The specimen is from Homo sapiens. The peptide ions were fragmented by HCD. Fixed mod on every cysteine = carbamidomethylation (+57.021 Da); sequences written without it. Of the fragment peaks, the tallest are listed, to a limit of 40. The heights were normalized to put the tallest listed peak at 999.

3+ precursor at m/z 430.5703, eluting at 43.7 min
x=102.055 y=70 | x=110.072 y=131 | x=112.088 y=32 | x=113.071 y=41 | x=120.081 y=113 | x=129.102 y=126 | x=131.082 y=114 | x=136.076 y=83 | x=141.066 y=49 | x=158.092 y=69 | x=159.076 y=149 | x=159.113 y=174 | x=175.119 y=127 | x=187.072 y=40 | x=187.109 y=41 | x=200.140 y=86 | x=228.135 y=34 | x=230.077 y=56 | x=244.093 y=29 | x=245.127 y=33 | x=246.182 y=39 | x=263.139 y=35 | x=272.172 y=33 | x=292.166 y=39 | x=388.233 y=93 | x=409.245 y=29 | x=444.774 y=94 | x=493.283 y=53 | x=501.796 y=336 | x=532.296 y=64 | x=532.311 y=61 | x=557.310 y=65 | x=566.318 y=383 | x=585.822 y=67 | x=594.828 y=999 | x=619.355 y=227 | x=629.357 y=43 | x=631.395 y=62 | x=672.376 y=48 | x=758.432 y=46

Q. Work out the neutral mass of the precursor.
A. The value is 1288.689 Da, the product of (m/z − 1.00728) and 3.

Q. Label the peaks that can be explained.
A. y1 175.12 | y5 619.36 | y6++ 388.23 | y7++ 444.77 | y8++ 501.80 | y9++ 566.32 | y10++ 594.83 | b2 159.08 | y1-NH3 158.09 | y2-NH3 245.13 | y6-NH3 758.43 | y8-NH3++ 493.28 | y9-H2O++ 557.31 | y10-H2O++ 585.82 | b2-H2O 141.07 | a2 131.08 | int(GE) 187.07 | int(NI-CO) 200.14 | int(NI) 228.14 | int(EN) 244.09 | E immonium 102.06 | R-NH3 immonium 112.09 | F immonium 120.08

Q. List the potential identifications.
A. TGENIRPFISR
Reliability: very strong
Other candidates: none in contention